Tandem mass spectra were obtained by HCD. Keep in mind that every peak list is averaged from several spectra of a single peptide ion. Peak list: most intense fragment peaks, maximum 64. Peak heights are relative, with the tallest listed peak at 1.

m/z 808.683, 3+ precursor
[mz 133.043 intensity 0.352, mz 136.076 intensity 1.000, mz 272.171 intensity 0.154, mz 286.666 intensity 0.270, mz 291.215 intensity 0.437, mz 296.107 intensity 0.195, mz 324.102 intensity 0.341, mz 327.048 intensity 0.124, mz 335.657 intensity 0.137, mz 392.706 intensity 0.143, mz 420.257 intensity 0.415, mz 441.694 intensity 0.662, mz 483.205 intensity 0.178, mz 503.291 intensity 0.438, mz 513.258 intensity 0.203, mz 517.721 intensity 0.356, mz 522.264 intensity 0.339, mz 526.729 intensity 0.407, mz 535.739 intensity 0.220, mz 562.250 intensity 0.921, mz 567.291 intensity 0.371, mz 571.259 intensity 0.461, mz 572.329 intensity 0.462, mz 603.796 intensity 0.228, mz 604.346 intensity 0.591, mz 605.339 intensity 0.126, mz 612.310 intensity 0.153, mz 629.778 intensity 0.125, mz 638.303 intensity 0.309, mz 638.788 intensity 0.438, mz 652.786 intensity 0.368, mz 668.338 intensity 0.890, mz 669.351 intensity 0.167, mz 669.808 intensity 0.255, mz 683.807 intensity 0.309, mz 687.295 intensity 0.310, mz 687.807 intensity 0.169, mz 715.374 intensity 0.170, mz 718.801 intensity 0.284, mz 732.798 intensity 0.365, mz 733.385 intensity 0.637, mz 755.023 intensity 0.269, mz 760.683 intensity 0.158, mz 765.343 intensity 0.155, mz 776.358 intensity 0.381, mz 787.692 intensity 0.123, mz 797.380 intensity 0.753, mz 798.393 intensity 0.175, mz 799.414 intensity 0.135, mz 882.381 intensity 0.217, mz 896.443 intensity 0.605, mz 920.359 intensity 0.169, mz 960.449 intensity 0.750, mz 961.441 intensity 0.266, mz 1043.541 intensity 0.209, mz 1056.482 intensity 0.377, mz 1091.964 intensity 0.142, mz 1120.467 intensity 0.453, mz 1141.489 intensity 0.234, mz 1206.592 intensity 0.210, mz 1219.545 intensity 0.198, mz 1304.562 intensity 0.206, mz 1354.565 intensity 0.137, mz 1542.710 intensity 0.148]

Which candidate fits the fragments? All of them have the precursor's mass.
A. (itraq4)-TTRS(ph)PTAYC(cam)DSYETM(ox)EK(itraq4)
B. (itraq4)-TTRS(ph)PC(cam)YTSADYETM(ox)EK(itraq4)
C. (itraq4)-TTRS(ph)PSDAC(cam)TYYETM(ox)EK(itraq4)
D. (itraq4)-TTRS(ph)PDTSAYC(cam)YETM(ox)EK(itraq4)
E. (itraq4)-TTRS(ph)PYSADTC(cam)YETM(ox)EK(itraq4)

D. Ion matches (b and y): 9 for A, 9 for B, 10 for C, 18 for D and 12 for E.

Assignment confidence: 0.90
Peak assignments:
| m/z | ion |
|---|---|
| 291.215 | y1 |
| 420.257 | y2 |
| 567.291 | y3 |
| 668.338 | y4 |
| 797.380 | y5 |
| 960.449 | y6 |
| 1120.467 | y7 |
| 1354.565 | y9 |
| 503.291 | b3 |
| 335.657 | b4(2+) |
| 882.381 | b6 |
| 441.694 | b6(2+) |
| 535.739 | b8(2+) |
| 1141.489 | b9 |
| 571.259 | b9(2+) |
| 1304.562 | b10 |
| 652.786 | b10(2+) |
| 732.798 | b11(2+) |
| 604.346 | y4-CH4SO |
| 733.385 | y5-CH4SO |
| 896.443 | y6-CH4SO |
| 1056.482 | y7-CH4SO |
| 1219.545 | y8-CH4SO |
| 572.329 | b4-H3PO4 |
| 286.666 | b4-H3PO4(2+) |
| 392.706 | b6-H3PO4(2+) |
| 483.205 | b7-H2O(2+) |
| 526.729 | b8-H2O(2+) |
| 1043.541 | b9-H3PO4 |
| 522.264 | b9-H3PO4(2+) |
| 562.250 | b9-H2O(2+) |
| 1206.592 | b10-H3PO4 |
| 603.796 | b10-H3PO4(2+) |
| 683.807 | b11-H3PO4(2+) |
| 765.343 | b12-H3PO4(2+) |
| 920.359 | b14-H2O(2+) |
| 296.107 | internal RS(ph)-CO |
| 324.102 | internal RS(ph) |
| 133.043 | C(cam) immonium |
| 136.076 | Y immonium |
| 605.339 | y4-CH4SO iso1 |
| 669.351 | y4 iso1 |
| 798.393 | y5 iso1 |
| 961.441 | y6 iso1 |